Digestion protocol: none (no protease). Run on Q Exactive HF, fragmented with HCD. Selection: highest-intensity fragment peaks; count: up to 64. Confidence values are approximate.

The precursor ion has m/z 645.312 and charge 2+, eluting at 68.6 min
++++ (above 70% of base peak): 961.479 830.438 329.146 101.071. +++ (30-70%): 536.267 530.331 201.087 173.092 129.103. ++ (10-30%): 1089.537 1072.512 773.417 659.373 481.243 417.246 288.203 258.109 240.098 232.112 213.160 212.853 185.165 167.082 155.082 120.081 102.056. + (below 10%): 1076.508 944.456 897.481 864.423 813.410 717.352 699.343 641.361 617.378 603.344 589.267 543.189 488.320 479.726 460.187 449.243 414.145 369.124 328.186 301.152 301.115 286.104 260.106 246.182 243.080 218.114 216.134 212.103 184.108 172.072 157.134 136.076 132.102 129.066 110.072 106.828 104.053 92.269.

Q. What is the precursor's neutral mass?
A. The expression (m/z − 1.00728) × 2 evaluates to 1288.609 Da.

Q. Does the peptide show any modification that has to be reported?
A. The answer is no.

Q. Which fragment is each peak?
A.
y1 +L	132.102
y2 +R	288.203
y3 +E	417.246
y4 +L	530.331
y5 +E	659.373
y6 +N	773.417
y7 +G	830.438
y8 +M	961.479
y8++	481.243
y9 +Q	1089.537
b2 +AE	201.087
b3 +Q	329.146
b4 +M	460.187
y5-H2O	641.361
y7-NH3	813.410
y8-NH3	944.456
y9-NH3	1072.512
y9-H2O++	536.267
a2	173.092
a3	301.152
int(GN)	172.072
int(QM-CO)	232.112
int(EQ-H2O)	240.098
int(EQ)	258.109
int(QM)	260.106
int(GNE)	301.115
imm Q	101.071
imm E	102.056
imm M	104.053

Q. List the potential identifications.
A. AEQMGNELERL (secure)
Probable co-eluting peptide: VLDPNM[+15.9949]DLRTV/2 at m/z 644.84, with b2 213.160, b3 328.186, y4 488.320, y5 603.344, y7 864.423, y9 1076.508